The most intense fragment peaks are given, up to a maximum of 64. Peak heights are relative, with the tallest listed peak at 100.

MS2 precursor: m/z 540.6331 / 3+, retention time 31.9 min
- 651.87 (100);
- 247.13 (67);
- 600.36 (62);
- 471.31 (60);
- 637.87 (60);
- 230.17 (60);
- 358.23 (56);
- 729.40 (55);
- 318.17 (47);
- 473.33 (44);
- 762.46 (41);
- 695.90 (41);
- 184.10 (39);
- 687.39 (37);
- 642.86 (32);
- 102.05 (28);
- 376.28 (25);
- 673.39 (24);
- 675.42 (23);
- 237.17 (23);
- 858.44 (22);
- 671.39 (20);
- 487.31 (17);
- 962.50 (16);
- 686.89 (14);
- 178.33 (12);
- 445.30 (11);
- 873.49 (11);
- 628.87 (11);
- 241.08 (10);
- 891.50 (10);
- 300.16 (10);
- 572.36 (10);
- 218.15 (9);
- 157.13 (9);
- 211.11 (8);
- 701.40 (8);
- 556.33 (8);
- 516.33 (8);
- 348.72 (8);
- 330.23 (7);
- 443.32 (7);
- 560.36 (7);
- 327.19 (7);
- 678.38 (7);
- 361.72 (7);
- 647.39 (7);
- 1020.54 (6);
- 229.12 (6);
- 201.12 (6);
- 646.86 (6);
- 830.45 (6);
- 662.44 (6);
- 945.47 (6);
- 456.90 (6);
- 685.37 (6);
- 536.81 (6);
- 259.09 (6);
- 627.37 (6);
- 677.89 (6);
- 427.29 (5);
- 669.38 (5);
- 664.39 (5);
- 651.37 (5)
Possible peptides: {"(tmt)-QLEEESK(succ)AK(tmt)": "80%"}
Matched peaks:
m/z 600.36: b3
m/z 471.31: b2
m/z 230.17: whole tag
m/z 358.23: b1
m/z 729.40: b4
m/z 762.46: y4
m/z 102.05: imm(E)
m/z 376.28: y1
m/z 675.42: y3
m/z 858.44: b5
m/z 873.49: y5-H2O
m/z 891.50: y5
m/z 572.36: a3
m/z 701.40: a4
m/z 330.23: a1
m/z 443.32: a2
m/z 1020.54: y6
m/z 830.45: a5
m/z 945.47: b6

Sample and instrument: The sample under study is from Mus musculus. The study asks how the natural compound Corylin delays aging in mice, using proteome, phosphoproteome and lysine acetylome profiling of quadriceps, kidney and liver from male and female mice. Young, aged, and aged Corylin-treated mice are compared, with samples multiplexed by TMT 10-plex labeling alongside a pooled reference channel. These runs are the phosphoproteome part. Recorded for this sample: strain: C57BL/6J; material: quadriceps muscle; extract: TiO2 phosphopeptide enrichment (acetyl-lysine flow-through); sex: female; mixed groups: young, aged, aged + Corylin, pooled reference. Cleavage enzyme: trypsin. Data were collected on Orbitrap Fusion Lumos.